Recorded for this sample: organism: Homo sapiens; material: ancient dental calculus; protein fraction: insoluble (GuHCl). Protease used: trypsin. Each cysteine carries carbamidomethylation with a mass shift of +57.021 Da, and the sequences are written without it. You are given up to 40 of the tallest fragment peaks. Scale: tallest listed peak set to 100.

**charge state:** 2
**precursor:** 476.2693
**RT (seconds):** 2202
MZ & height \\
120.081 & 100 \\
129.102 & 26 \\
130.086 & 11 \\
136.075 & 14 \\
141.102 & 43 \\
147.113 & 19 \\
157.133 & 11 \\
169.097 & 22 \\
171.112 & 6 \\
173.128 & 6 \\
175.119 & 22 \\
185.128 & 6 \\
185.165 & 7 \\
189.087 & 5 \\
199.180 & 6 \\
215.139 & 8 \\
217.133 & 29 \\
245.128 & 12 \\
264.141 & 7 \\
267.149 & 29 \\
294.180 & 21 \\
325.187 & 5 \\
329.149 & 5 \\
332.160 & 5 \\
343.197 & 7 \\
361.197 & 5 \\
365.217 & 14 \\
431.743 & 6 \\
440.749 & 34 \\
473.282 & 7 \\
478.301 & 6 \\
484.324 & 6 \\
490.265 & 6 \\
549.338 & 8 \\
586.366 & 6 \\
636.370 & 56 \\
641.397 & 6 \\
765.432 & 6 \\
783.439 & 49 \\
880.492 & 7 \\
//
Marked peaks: 147.113 [y1 +K]; 294.180 [y2 +F]; 365.217 [y3 +A]; 478.301 [y4 +L]; 549.338 [y5 +A]; 636.370 [y6 +S]; 783.439 [y7 +F]; 880.492 [y8 +P]; 440.749 [y8 2+]; 169.097 [b2 +AP]; 129.102 [y1-H2O]; 130.086 [y1-NH3]; 765.432 [y7-H2O]; 431.743 [y8-H2O 2+]; 141.102 [a2]; 157.133 [int. AL-CO]; 185.128 [int. AL]; 217.133 [int. PF-CO]; 245.128 [int. PF]; 332.160 [int. PFS]; 343.197 [int. SALA]; 120.081 [F immonium]
First choice: APFSALAFK (0.99)
PTMs: none | Formula: C47H70N10O11 | Theoretical neutral mass: 950.5226 Da | Error: +1.6 ppm | Intensity explained: 76% | Bonds covered: 8 of 8 | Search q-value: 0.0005 | Measured neutral mass: 950.524 Da | Stretches of unproven order: none